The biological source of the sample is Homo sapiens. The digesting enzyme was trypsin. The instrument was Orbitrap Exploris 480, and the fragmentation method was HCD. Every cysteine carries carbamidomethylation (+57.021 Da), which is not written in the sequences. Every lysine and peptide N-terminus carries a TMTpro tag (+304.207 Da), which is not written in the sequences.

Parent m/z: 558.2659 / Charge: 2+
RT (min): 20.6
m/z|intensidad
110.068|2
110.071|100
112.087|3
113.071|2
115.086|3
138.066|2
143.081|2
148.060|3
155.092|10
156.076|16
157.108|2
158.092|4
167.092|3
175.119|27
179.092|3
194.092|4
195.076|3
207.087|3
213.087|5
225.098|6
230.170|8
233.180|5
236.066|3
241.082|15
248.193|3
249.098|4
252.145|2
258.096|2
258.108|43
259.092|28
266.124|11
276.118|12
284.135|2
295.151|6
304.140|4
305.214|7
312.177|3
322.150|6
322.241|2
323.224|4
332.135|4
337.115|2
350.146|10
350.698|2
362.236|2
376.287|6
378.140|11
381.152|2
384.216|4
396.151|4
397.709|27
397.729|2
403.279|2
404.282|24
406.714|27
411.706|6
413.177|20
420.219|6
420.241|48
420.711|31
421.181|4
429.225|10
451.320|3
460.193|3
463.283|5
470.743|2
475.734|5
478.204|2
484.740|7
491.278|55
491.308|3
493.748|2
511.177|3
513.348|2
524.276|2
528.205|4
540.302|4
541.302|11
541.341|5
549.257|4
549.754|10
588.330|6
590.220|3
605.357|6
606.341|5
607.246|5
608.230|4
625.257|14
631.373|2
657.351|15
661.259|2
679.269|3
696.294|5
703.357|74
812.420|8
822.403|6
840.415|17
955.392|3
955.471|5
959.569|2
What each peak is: 110.071: imm H; 148.060: y1; 213.087: int PD; 258.108: y2-18; 259.092: y2-17; 266.124: int HQ; 276.118: y2; 305.214: cleaved tag; 350.146: int PDH; 381.152: int DHQ; 396.151: y3-17; 411.706: b5-18^2+; 413.177: y3; 420.241: b1; 420.711: b5^2+; 421.181: int APDH; 463.283: a2; 475.734: b6-18^2+; 478.204: int PDHQ; 484.740: b6^2+; 491.278: b2; 511.177: y4-17; 528.205: y4; 549.257: p-18^2+; 549.754: p-17^2+; 588.330: b3; 607.246: y5-18; 608.230: y5-17; 625.257: y5; 679.269: y6-17; 696.294: y6; 703.357: b4; 812.420: a5; 822.403: b5-18; 840.415: b5
Match: DAPDHQE [firm]
Mods: only the fixed ones
Theoretical neutral mass: 1114.5216 Da
Bond coverage: 6 of 6
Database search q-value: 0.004
Source protein: Complement C3 (C3, P01024)
Taxon: Homo sapiens
Observed mass: 1114.517 Da
Stretches of unproven order: none